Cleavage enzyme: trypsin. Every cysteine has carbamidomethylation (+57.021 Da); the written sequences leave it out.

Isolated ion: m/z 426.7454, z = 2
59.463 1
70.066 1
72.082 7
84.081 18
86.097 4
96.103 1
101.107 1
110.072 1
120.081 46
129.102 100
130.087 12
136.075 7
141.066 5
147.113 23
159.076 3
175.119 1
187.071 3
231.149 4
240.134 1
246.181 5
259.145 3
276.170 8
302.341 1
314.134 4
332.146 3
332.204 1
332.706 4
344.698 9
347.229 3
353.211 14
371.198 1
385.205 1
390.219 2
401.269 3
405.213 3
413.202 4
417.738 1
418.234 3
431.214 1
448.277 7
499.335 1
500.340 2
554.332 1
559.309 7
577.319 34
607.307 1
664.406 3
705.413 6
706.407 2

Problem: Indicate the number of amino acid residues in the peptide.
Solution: Residues: 7.

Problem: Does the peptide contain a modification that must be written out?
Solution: No, none to report.

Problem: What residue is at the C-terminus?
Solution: Residue: lysine (K).

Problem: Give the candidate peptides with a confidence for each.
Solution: FKETTVK (prob. 0.99)

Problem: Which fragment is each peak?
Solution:
* 72.08 = imm V
* 84.08 = imm K-NH3
* 101.11 = imm K
* 120.08 = imm F
* 129.10 = y1-H2O
* 130.09 = y1-NH3
* 147.11 = y1
* 246.18 = y2
* 259.15 = b2-NH3
* 276.17 = b2
* 314.13 = int ETT-H2O
* 332.15 = int ETT
* 344.70 = y6-NH3++
* 347.23 = y3
* 353.21 = y6++
* 405.21 = b3
* 417.74 = precursor-H2O++
* 418.23 = precursor-NH3++
* 431.21 = int ETTV
* 448.28 = y4
* 559.31 = y5-H2O
* 577.32 = y5
* 607.31 = b5
* 705.41 = y6

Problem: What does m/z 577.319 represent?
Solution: Identity of m/z 577.319: y5 - the last 5 residues (ETTVK), charge 1+.

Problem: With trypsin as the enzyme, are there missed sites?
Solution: 1 in total, after K2.

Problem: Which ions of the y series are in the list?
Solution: y1, y2, y3, y4, y5 and y6.